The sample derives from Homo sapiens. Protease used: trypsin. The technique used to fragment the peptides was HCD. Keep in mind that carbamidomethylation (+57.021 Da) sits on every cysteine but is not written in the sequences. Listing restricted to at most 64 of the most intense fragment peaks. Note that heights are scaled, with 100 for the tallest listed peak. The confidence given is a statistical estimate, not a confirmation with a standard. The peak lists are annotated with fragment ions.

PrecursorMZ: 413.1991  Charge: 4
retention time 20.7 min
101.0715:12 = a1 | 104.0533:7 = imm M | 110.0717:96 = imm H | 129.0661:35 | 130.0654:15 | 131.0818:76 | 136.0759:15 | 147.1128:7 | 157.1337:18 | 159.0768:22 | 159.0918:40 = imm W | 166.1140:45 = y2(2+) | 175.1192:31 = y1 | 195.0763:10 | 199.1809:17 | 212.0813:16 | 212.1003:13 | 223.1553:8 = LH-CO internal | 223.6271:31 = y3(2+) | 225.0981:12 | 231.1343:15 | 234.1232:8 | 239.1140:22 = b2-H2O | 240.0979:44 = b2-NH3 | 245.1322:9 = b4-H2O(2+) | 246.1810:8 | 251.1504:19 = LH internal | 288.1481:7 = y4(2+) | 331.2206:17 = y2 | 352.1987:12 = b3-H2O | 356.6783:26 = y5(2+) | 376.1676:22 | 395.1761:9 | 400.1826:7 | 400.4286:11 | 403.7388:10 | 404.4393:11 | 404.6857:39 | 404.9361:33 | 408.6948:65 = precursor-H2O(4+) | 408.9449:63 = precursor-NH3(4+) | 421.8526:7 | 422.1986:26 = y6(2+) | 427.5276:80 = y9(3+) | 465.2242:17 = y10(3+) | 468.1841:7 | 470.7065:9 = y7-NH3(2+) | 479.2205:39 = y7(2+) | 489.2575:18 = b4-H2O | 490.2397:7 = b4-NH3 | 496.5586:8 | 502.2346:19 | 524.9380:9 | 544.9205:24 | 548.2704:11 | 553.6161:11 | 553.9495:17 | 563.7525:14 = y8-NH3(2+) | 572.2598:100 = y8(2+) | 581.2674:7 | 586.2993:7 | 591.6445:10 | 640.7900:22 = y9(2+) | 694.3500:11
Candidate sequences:
  QQLHWNMHEDRR - 99%
Modified residues: none
Formula: C69H104N26O20S
Calculated monoisotopic mass: 1648.7641 Da
Precursor error: +1.9 ppm
Protein: E3 ubiquitin-protein ligase SHPRH (SHPRH, Q149N8)
Order not shown by the fragments: none